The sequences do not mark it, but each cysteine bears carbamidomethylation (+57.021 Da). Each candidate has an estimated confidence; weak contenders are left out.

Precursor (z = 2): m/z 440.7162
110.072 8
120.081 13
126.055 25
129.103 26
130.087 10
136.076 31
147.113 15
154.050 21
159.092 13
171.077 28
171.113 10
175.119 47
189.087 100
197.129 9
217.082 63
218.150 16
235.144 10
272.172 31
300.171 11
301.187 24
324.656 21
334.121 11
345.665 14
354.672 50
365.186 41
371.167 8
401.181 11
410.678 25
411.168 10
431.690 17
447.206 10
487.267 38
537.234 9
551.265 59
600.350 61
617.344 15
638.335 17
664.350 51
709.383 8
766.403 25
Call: SELWM[Oxidation]AK (99%)
PTMs: oxidation on M5
Molecular formula: C39H61N9O12S
Backbone bonds with an ion: 5 of 6
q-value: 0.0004
Source protein: Respiratory nitrate reductase alpha subunit apoprotein (Moth_1908, Q2RH81)
Location: 604-610
Precursor neutral mass: 879.418 Da
Residues whose order the peaks leave open: S1-E2
Fragment matches:
110.072 8 n/a
120.081 13 n/a
126.055 25 n/a
129.103 26 y1-H2O+
130.087 10 y1-NH3+
136.076 31 n/a
147.113 15 y1+
154.050 21 n/a
159.092 13 imm(W)
171.077 28 n/a
171.113 10 n/a
175.119 47 n/a
189.087 100 a2+
197.129 9 n/a
217.082 63 b2+
218.150 16 y2+
235.144 10 n/a
272.172 31 n/a
300.171 11 n/a
301.187 24 y3-CH4SO+
324.656 21 n/a
334.121 11 n/a
345.665 14 n/a
354.672 50 n/a
365.186 41 y3+
371.167 8 n/a
401.181 11 n/a
410.678 25 n/a
411.168 10 n/a
431.690 17 n/a
447.206 10 int LWM[Oxidation]
487.267 38 y4-CH4SO+
537.234 9 n/a
551.265 59 y4+
600.350 61 y5-CH4SO+
617.344 15 n/a
638.335 17 n/a
664.350 51 y5+
709.383 8 n/a
766.403 25 n/a

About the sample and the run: Sample species: Moorella thermoacetica ATCC 39073. Recorded for this sample: strain: ATCC 39073. Protein cleavage by trypsin. Note that the data were acquired on Orbitrap Fusion Lumos with HCD fragmentation.